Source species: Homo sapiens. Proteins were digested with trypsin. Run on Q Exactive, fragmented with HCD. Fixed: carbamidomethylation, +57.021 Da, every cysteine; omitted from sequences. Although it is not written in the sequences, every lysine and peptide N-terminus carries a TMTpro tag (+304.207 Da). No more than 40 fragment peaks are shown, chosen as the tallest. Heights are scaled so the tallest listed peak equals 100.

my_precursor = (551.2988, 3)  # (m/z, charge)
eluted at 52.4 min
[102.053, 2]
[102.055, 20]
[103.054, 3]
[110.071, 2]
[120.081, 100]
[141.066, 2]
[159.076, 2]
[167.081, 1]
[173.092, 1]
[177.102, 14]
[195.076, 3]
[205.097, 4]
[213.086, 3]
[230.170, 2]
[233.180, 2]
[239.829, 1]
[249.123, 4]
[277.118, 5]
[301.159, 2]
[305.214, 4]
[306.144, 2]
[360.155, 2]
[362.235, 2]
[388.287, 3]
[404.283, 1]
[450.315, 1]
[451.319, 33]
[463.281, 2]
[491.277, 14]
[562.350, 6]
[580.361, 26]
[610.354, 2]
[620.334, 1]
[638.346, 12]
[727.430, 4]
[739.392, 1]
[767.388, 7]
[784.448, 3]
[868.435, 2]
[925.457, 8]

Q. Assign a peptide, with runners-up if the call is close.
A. GEFETGFEK [high]

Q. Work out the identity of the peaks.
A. imm. E (102.06) | imm. F (120.08) | TG-18 internal (141.07) | TG internal (159.08) | GF-28 internal (177.10) | GF internal (205.10) | EF-28 internal (249.12) | EF internal (277.12) | intact tag (305.21) | TGF internal (306.14) | b1 (362.24) | y1 (451.32) | a2 (463.28) | b2 (491.28) | y2-18 (562.35) | y2 (580.36) | a3 (610.35) | b3-18 (620.33) | b3 (638.35) | y3 (727.43) | a4 (739.39) | b4 (767.39) | y4 (784.45) | b5 (868.44) | b6 (925.46)

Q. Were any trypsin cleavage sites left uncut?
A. No missed sites.